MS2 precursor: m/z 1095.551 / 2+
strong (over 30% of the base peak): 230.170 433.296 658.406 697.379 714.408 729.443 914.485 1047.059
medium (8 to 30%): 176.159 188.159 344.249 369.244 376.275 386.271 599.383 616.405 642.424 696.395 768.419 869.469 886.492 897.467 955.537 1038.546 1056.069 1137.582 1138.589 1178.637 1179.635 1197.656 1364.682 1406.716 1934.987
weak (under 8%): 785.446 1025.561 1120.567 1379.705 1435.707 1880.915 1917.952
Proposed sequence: [TMT6plex]-RVNDAEPGS[Phospho]PEAPQGK[TMT6plex] (secure, 99%)
Modified residues: a TMT 6/10/11-plex tag on the N-terminus, phosphorylation on S9 and a TMT 6/10/11-plex tag on K16
Molecular formula: C84[13C]8H151N24[15N]2O33P
Calculated monoisotopic mass: 2189.0884 Da
Cleavages seen: 10 of 15
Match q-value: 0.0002
Observed mass: 2189.087 Da
Order not shown by the fragments: V2-N3, P7-S9, P10-E11, P13-Q14
Peak annotations: 230.170 intact tag; 376.275 y1; 386.271 b1; 433.296 y2; 599.383 b3; 658.406 y4; 696.395 b4-H2O; 697.379 b4-NH3; 714.408 b4; 729.443 y5; 768.419 b5-NH3; 785.446 b5; 886.492 a6; 897.467 b6-NH3; 914.485 b6; 955.537 y7; 1137.582 b9-H3PO4; 1138.589 b9-H3PO4 13C; 1178.637 y10-H3PO4; 1179.635 y10-H3PO4 13C

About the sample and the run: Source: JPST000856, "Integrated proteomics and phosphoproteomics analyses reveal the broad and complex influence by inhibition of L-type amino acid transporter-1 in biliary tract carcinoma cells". Species sampled: Homo sapiens. The sample: strain: KKU-100; material: biliary tract cancer cells; extract: IMAC phosphopeptide enrichment. Digestion enzyme: trypsin. Instrument of acquisition: Q Exactive.